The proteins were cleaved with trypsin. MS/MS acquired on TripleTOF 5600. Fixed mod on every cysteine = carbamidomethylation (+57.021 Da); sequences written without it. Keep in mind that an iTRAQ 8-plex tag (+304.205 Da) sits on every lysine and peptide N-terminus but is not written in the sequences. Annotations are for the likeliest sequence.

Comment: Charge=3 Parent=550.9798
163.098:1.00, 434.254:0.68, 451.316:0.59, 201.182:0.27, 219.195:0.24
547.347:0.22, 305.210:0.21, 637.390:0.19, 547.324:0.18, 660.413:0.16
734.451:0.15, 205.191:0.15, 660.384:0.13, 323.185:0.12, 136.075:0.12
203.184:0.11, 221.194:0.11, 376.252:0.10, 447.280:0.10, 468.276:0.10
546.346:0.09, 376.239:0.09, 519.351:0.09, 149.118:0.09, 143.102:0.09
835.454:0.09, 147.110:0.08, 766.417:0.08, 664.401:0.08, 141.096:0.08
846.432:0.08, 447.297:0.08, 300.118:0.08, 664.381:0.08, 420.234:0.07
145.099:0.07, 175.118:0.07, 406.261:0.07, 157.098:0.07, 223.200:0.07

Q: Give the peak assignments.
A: y1 +K = 451.32 | y2 +W = 637.39 | y3 +P = 734.45 | b1 +E = 434.25 | b2 +I = 547.35 | a1 = 406.26 | a2 = 519.35 | int PSD = 300.12 | intact tag = 305.21

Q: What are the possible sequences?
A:
* EIPSDAPWK (confidence 0.99)

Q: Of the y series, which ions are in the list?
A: y1, y2 and y3.